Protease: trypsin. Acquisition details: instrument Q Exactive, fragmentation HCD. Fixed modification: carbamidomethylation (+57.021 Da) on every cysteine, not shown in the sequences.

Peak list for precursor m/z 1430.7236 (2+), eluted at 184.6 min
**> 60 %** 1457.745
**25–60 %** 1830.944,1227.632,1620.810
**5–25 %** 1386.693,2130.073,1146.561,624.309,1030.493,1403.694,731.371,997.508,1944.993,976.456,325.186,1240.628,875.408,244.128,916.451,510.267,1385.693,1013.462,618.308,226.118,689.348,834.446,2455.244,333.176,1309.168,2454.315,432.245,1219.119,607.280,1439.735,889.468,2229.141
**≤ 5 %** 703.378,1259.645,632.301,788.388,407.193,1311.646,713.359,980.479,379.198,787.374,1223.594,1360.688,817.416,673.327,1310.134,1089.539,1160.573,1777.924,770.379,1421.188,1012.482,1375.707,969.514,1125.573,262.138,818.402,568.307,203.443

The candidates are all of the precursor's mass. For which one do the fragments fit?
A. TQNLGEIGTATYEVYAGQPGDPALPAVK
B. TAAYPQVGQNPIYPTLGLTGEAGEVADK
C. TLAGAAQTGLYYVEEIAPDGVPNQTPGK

B. Totals of matched b and y ions: 0 for A, 28 for B and 1 for C.

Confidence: almost certain
Assigned peaks: [(1457.745, "y_15"), (1830.944, "y_18"), (1227.632, "y_24++"), (1620.810, "y_16"), (2130.073, "y_21"), (1146.561, "y_12"), (624.309, "int PQVGQN"), (1030.493, "b_10"), (1403.694, "b_13"), (731.371, "b_7"), (1944.993, "y_19"), (976.456, "y_10"), (325.186, "int PQV"), (1240.628, "b_12"), (875.408, "y_9"), (244.128, "b_3"), (916.451, "b_9"), (510.267, "int PQVGQ"), (1385.693, "b_13-H2O"), (1013.462, "b_10-NH3"), (618.308, "y_6"), (226.118, "b_3-H2O"), (689.348, "y_7"), (333.176, "y_3"), (1309.168, "y_25++"), (432.245, "y_4"), (1219.119, "y_24-NH3++"), (1439.735, "y_15-H2O"), (2229.141, "y_22"), (703.378, "a_7"), (1259.645, "y_13"), (632.301, "b_6"), (788.388, "b_8"), (407.193, "b_4"), (713.359, "b_7-H2O"), (379.198, "a_4"), (1223.594, "b_12-NH3"), (1360.688, "y_14"), (1089.539, "y_11"), (770.379, "b_8-H2O"), (1012.482, "b_10-H2O"), (262.138, "y_2")]